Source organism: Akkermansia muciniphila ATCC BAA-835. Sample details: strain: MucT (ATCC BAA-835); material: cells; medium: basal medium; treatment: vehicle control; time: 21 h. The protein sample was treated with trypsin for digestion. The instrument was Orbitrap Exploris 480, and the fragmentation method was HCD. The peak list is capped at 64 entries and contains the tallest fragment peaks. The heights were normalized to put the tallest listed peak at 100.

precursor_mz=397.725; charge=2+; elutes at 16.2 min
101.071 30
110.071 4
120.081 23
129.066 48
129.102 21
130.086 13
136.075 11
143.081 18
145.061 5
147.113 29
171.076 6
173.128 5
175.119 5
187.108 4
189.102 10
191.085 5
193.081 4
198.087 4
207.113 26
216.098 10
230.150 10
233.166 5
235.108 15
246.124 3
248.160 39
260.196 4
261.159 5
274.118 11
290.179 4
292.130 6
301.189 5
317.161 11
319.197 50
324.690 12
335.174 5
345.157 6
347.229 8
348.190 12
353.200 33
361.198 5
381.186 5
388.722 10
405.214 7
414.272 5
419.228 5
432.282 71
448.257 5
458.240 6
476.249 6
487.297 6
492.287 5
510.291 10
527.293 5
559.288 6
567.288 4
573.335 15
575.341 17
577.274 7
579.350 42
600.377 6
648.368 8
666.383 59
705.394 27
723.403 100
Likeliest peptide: AGSFLATK [0.99]
Modified residues: none; Calculated monoisotopic mass: 793.4334 Da; Share of listed intensity explained: 80%; Bonds covered: 7 of 7; From protein: Tetratricopeptide repeat protein (Amuc_0543, B2UP11); Taxon: Akkermansia muciniphila
Marked peaks:
ion	m/z
a2+	101.071
immonium F	120.081
b2+	129.066
y1-H2O+	129.102
y1-NH3+	130.086
GS internal	145.061
y1+	147.113
b3-H2O+	198.087
SF-CO internal	207.113
b3+	216.098
y2-H2O+	230.150
FL-CO internal	233.166
SF internal	235.108
y2+	248.160
FL internal	261.159
GSF-H2O internal	274.118
y5++	290.179
GSF internal	292.130
y3-H2O+	301.189
y3+	319.197
y6-H2O++	324.690
b4-H2O+	345.157
SFL internal	348.190
y7-H2O++	353.200
precursor-H2O++	388.722
GSFL internal	405.214
y4-H2O+	414.272
SFLA internal	419.228
y4+	432.282
a5+	448.257
b5-H2O+	458.240
b5+	476.249
y5+	579.350
y6-H2O+	648.368
y6+	666.383
y7-H2O+	705.394
y7+	723.403
Apparently also in the isolation window: KHDVSLYSLK/3 at m/z 397.22, with y2+ 260.196, y3+ 347.229, b3+ 381.186, y4+ 510.291, b5+ 567.288